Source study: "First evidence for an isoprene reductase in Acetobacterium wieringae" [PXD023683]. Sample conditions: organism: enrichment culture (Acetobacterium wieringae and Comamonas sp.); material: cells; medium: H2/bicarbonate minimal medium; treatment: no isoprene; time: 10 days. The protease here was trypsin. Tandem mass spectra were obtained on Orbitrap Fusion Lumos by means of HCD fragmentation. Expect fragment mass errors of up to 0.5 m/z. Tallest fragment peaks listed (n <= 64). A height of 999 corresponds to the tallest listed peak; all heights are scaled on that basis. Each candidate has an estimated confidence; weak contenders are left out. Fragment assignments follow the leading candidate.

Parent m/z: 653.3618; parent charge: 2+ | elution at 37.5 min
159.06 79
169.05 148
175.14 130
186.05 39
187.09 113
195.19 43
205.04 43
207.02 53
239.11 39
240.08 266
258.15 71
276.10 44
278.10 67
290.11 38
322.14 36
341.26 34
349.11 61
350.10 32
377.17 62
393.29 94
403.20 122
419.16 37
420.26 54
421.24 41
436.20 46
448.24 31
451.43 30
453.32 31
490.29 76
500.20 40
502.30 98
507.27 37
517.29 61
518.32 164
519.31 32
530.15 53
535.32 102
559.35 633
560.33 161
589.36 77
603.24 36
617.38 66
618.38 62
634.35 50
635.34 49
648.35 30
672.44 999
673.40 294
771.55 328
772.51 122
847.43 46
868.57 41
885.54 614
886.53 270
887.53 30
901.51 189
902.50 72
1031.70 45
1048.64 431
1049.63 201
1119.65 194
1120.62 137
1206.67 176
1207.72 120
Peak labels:
175.14  y1
290.11  y2
502.30  y4
559.35  y5
672.44  y6
771.55  y7
885.54  y8
1048.64  y9
1119.65  y10
1206.67  y11
187.09  b2
258.15  b3
421.24  b4
535.32  b5
634.35  b6
868.57  y8-NH3
169.05  b2-H2O
240.08  b3-H2O
517.29  b5-H2O
518.32  b5-NH3
617.38  b6-NH3
159.06  a2
393.29  a4
507.27  a5
403.20  b4-H2O or y3
519.31  b5-NH3 isotope
560.33  y5 isotope
673.40  y6 isotope
772.51  y7 isotope
1049.63  y9 isotope
1120.62  y10 isotope
1207.72  y11 isotope
First choice: VSAYNVLGVIDR
Assignment confidence: 99%
Mods: none; Calculated monoisotopic mass: 1304.7089 Da; Matched intensity: 77%; Backbone bonds with an ion: 10 of 11; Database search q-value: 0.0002; Precursor neutral mass: 1304.709 Da